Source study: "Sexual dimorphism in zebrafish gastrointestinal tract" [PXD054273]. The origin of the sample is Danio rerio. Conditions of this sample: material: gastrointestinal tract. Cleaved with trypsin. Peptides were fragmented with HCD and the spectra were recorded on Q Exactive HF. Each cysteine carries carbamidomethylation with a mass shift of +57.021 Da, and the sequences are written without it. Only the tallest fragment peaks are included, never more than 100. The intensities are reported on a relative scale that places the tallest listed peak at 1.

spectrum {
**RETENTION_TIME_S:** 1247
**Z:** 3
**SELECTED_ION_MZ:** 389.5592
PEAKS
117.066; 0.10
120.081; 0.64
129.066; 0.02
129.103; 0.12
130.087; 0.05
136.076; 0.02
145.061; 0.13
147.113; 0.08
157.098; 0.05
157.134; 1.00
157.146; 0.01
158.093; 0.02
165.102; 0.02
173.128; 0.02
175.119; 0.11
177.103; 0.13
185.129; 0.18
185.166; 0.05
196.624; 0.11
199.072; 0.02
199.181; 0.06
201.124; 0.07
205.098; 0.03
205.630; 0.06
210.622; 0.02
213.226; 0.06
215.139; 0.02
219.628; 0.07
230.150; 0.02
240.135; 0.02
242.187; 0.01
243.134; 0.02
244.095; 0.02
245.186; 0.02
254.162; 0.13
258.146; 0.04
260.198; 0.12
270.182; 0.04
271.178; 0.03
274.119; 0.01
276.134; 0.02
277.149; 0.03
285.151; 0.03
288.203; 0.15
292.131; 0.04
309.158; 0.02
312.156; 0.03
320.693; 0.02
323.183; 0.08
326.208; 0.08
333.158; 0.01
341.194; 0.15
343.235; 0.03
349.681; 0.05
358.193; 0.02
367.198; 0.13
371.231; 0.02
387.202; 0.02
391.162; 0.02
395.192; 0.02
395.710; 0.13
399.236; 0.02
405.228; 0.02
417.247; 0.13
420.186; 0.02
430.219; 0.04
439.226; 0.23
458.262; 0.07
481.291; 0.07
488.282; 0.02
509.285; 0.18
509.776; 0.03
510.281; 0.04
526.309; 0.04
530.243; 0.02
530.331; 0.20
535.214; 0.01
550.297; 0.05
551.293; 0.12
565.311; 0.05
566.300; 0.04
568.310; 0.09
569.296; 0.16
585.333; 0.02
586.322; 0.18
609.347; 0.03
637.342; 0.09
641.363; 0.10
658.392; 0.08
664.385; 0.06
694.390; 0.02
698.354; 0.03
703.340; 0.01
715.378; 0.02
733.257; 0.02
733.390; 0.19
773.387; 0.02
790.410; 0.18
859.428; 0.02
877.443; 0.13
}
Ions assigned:
y1 +R 175.119
y2 +L 288.203
y3 +E 417.247
y4 +L 530.331
y5 +Q 658.392
b2 +RP 254.162
b3 +S 341.194
b4^2 +P 219.628
b5 +A 509.285
b6 +Q 637.342
y1-17 158.093
y2-17 271.178
y3-18 399.236
y5-17 641.363
y5-18^2 320.693
y7-17^2 405.228
b3-18 323.183
b4-18^2 210.622
a5 481.291
a6 609.347
Proposed sequence: RPSPAQLELR
Confidence: 0.99
Close rivals: none
Modifications: none
Formula: C50H87N17O15
Precursor error: -0.8 ppm
Intensity explained: 22%
Cleavages seen: 8 of 9
Organism: Danio rerio
Measured neutral mass: 1165.656 Da
Residues whose order the peaks leave open: R1-P2